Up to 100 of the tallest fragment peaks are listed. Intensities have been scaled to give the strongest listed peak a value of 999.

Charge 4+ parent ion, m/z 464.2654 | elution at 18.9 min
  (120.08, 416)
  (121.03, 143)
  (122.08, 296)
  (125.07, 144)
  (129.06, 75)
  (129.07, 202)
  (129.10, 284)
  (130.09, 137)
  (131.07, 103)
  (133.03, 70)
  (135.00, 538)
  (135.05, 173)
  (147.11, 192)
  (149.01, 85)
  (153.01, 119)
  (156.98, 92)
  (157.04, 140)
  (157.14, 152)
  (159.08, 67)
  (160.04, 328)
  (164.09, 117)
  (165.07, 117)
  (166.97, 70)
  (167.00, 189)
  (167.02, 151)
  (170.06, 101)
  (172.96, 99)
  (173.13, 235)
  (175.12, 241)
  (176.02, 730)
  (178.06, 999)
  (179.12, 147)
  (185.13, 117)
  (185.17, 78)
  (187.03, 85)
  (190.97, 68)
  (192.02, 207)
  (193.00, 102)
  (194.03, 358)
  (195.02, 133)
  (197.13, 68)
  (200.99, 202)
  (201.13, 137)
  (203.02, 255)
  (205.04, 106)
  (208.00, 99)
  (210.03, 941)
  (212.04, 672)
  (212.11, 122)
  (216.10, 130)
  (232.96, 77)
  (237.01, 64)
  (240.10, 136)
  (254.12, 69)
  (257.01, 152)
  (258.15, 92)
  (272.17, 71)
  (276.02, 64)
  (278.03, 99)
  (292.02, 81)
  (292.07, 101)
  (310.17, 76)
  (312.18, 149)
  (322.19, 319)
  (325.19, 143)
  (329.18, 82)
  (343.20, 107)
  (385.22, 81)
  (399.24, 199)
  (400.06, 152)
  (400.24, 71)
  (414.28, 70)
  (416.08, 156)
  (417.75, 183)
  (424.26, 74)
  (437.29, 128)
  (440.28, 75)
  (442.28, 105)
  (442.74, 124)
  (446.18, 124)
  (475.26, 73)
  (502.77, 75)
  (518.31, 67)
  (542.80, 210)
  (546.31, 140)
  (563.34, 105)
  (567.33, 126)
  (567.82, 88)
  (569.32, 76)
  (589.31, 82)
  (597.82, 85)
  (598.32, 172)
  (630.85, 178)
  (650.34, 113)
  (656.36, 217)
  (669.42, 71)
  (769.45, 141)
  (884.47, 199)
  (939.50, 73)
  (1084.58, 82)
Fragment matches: a2 157.14, y1 175.12, b2 185.13, y2 312.18, b4-18 325.19, b4 343.20, y6^2 385.22, a5 414.28, b5-18 424.26, y3 440.28, b5 442.28, y7^2 442.74, y9^2 542.80, y4 569.32, y10-18^2 597.82, y10-17^2 598.32, y11^2 650.34, y5 656.36, y6 769.45, y7 884.47
Candidate sequences:
  LASAVLSQSLDLSEKHR (0.90)
Mods: none | Formula: C79H136N24O27 | Error: +17.1 ppm | Intensity explained: 16% | Cleavages seen: 12 of 16 | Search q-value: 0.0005 | Source protein: Unconventional myosin-IXb (Myo9b, Q9QY06) | Location: 1294-1310 | Precursor neutral mass: 1853.032 Da

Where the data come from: The material is from Mus musculus. Sample conditions: material: testis lysate; treatment: immunoprecipitation with anti-SMG7. The proteins underwent trypsin digestion. Fragmentation: HCD; instrument: LTQ Orbitrap Elite.